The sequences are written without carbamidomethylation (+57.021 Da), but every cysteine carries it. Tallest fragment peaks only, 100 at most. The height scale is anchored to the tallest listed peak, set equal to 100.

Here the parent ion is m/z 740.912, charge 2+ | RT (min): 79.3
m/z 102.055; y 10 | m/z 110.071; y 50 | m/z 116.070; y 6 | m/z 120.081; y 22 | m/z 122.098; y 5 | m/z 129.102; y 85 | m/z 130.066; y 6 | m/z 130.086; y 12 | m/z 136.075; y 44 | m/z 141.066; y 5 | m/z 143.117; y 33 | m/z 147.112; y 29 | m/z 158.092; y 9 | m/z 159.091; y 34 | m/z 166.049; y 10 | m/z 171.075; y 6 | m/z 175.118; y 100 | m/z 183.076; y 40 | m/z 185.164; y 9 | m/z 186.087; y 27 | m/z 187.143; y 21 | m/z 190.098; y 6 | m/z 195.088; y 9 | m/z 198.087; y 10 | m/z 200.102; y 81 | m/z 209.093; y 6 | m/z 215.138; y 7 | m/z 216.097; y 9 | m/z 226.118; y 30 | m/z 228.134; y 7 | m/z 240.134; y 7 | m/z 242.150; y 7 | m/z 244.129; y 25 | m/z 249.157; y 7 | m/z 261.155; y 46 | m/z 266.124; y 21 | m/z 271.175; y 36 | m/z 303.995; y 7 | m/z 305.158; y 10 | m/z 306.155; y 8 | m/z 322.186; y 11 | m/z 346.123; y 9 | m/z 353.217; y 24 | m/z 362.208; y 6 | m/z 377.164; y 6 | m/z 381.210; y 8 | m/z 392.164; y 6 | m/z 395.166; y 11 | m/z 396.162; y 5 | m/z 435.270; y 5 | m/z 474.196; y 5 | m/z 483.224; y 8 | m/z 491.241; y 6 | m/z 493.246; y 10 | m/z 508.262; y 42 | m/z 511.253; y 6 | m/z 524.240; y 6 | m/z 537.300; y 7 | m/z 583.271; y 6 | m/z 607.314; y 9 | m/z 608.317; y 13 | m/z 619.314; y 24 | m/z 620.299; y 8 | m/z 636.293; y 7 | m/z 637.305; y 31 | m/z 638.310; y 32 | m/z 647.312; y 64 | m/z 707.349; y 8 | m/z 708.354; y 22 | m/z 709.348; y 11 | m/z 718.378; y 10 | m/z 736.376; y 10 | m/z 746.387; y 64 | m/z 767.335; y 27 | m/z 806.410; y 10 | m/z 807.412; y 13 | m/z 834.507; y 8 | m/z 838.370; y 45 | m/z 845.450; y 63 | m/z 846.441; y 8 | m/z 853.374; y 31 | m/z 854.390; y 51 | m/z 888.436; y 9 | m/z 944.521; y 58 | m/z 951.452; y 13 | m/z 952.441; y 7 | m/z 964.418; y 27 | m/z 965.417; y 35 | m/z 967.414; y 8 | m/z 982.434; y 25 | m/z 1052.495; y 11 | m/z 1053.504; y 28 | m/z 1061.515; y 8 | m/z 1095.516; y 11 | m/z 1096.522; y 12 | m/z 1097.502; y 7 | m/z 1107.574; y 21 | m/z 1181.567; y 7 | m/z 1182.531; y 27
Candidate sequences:
#1 [Gln->pyro-Glu]-QIGVEHVVVYINK (0.99)
Molecular formula: C69H109N17O19; Calculated monoisotopic mass: 1479.8086 Da; Protein: Elongation factor Tu (TUFM, A0ABI7Z494); Location: 441-453; Order not shown by the fragments: Q1-V4, E5-H6
Peak identities:
  102.055 immonium E
  110.071 immonium H
  129.102 y1-H2O
  130.086 y1-NH3
  136.075 immonium Y
  147.112 y1
  244.129 y2-NH3
  261.155 y2
  353.217 a4
  362.208 internal VVY
  381.210 b4
  435.270 internal HVVV
  537.300 y4
  619.314 a6
  647.312 b6
  746.387 b7
  834.507 y7
  845.450 b8
  944.521 b9
  1107.574 b10
Further peaks fit a co-eluting peptide: AQLEGHAVQSTLQSEEWFR [z=3] - y1 175.118, b2 200.102, y2 322.186, y3 508.262, y4 637.305, b7 707.349, b8 806.410

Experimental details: organism=Felis catus. Conditions of this sample: material: brain tissue; health: healthy. Cleavage enzyme: trypsin. The instrument was Q Exactive HF, and the fragmentation method was HCD.